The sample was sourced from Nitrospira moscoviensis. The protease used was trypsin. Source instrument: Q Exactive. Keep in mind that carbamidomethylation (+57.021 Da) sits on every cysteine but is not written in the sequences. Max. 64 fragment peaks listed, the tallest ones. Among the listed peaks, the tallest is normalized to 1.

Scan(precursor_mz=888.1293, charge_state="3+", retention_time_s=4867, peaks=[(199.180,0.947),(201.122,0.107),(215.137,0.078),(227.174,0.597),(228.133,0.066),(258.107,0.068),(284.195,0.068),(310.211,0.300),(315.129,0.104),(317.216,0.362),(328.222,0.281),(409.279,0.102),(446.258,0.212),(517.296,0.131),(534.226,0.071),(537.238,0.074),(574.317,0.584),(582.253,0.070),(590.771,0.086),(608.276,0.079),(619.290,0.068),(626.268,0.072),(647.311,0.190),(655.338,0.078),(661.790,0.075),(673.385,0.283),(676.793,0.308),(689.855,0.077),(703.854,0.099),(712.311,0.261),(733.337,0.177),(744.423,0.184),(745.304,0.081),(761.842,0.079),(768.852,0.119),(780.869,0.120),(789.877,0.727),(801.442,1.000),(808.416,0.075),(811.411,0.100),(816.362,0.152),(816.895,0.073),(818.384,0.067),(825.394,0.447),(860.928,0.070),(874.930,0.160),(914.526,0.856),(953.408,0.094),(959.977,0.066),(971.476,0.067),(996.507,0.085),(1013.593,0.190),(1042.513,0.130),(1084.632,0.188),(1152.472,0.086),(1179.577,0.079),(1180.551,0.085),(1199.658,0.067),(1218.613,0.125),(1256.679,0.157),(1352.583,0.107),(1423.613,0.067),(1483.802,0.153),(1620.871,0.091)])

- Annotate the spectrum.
  199.180: a(2); 201.122: int. TV; 215.137: int. LT; 227.174: b(2); 228.133: int. GGL; 258.107: int. GAE; 284.195: int. AVL; 310.211: b(3)-H2O; 315.129: int. GAEG; 317.216: y(3); 328.222: b(3); 409.279: b(4)-H2O; 446.258: y(4); 517.296: y(5); 574.317: y(6); 647.311: b(12)(2+); 673.385: y(7); 703.854: b(13)(2+); 744.423: y(8); 780.869: b(15)-H2O(2+); 789.877: b(15)(2+); 801.442: y(9); 808.416: b(7); 825.394: b(16)(2+); 874.930: b(17)(2+); 914.526: y(10); 959.977: b(19)(2+); 971.476: b(8); 996.507: y(21)(2+); 1013.593: y(11); 1042.513: b(9); 1084.632: y(12); 1179.577: b(10); 1199.658: y(13); 1218.613: y(25)(2+); 1256.679: y(14); 1483.802: y(17); 1620.871: y(18)

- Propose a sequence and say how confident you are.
  ILTVEDHYAHGGLGDAVLGAVGAEGIK - 99%

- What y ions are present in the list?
  y3, y4, y5, y6, y7, y8, y9, y10, y11, y12, y13, y14, y17, y18, y21 and y25.

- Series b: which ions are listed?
  b2, b3, b7, b8, b9, b10, b12, b13, b15, b16, b17 and b19.